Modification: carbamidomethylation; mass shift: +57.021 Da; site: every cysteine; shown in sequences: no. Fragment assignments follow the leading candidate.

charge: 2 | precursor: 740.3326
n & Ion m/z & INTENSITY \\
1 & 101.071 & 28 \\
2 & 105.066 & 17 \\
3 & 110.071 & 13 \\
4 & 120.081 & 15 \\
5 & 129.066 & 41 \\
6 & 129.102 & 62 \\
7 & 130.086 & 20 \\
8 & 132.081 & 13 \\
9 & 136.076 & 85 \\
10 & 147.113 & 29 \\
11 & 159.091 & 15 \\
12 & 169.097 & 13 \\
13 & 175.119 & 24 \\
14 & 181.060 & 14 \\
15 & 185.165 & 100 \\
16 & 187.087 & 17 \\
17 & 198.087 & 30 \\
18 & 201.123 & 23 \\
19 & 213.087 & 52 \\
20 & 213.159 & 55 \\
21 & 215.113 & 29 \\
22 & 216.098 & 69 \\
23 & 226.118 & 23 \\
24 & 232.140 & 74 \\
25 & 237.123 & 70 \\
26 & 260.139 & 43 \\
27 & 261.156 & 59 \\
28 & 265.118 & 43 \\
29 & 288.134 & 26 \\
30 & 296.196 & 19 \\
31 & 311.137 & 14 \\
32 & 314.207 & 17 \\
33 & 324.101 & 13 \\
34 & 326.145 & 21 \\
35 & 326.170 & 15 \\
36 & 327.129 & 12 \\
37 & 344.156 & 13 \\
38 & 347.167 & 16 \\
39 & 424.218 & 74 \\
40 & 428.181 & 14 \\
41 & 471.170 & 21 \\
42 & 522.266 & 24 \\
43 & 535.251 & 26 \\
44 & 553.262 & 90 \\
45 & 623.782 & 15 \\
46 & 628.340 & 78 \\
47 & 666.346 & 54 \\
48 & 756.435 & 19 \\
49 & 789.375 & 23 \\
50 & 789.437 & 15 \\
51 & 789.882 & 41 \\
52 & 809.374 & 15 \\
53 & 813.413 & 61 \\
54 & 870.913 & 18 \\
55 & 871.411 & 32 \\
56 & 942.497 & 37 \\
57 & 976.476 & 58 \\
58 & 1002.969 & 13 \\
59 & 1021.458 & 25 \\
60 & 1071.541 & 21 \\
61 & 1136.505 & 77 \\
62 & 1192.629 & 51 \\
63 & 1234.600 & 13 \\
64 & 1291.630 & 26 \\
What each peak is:
147.113  y1
261.156  y2
424.218  y3
553.262  y4
666.346  y5
813.413  y6
976.476  y7
1136.505  y8
129.066  b2
216.098  b3
344.156  b4
129.102  y1-18
130.086  y1-17
535.251  y4-18
623.782  y9-18^2
198.087  b3-18
326.145  b4-18
327.129  b4-17
101.071  a2
311.137  internal YF
324.101  internal CY
471.170  internal CYF
120.081  imm(F)
136.076  imm(Y)
Suggested sequence: GASQCYFIEYNK [99%]
Mods: only the fixed ones
Precursor error: +0.4 ppm
Bonds covered: 10 of 11
Residues the ladder does not order: G1-A2

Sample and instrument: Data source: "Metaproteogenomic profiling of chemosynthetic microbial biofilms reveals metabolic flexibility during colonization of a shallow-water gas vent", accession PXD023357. Enzyme used for proteolysis: trypsin.